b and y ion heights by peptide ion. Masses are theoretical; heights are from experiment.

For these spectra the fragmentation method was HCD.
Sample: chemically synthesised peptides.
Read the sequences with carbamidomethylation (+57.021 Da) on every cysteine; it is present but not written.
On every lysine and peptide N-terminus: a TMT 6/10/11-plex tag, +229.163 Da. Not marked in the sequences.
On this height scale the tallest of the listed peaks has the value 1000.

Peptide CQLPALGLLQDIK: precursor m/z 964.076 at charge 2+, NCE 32
BEGIN PEAKS
(376.276,510) <y(1)>
(390.201,210) <b(1)>
(489.360,650) <y(2)>
(518.259,590) <b(2)>
(604.387,160) <y(3)>
(631.344,1000) <b(3)>
(648.908,50) <y(10)++>
(705.450,10) <y(11)++>
(728.396,30) <b(4)>
(732.445,160) <y(4)>
(799.433,180) <b(5)>
(845.529,140) <y(5)>
(912.517,230) <b(6)>
(958.613,70) <y(6)>
(969.539,120) <b(7)>
(1015.635,290) <y(7)>
(1082.623,130) <b(8)>
(1128.719,110) <y(8)>
(1195.707,100) <b(9)>
(1199.756,60) <y(9)>
(1296.809,820) <y(10)>
(1323.766,70) <b(10)>
(1409.893,100) <y(11)>
(1438.793,300) <b(11)>
(1537.952,60) <y(12)>
(1551.877,80) <b(12)>
END PEAKS

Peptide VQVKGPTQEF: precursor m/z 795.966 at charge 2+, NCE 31
BEGIN PEAKS
(166.086,30) <y(1)>
(329.239,330) <b(1)>
(423.187,20) <y(3)>
(457.297,420) <b(2)>
(485.826,190) <b(5)++>
(534.352,30) <b(6)++>
(556.366,210) <b(3)>
(584.876,270) <b(7)++>
(621.288,40) <y(5)>
(648.906,580) <b(8)++>
(678.309,90) <y(6)>
(713.427,1000) <b(9)++>
(913.624,180) <b(4)>
(970.645,90) <b(5)>
(1035.567,330) <y(7)>
(1134.636,160) <y(8)>
(1168.745,30) <b(7)>
(1262.694,330) <y(9)>
(1296.804,10) <b(8)>
END PEAKS

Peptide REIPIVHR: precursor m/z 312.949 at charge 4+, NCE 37
BEGIN PEAKS
(156.593,40) <y(2)++>
(175.119,370) <y(1)>
(193.639,200) <b(1)++>
(258.161,1000) <b(2)++>
(312.178,270) <y(2)>
(314.703,280) <b(3)++>
(363.229,180) <b(4)++>
(386.271,30) <b(1)>
(411.246,150) <y(3)>
(419.771,20) <b(5)++>
(515.314,40) <b(2)>
(524.330,30) <y(4)>
END PEAKS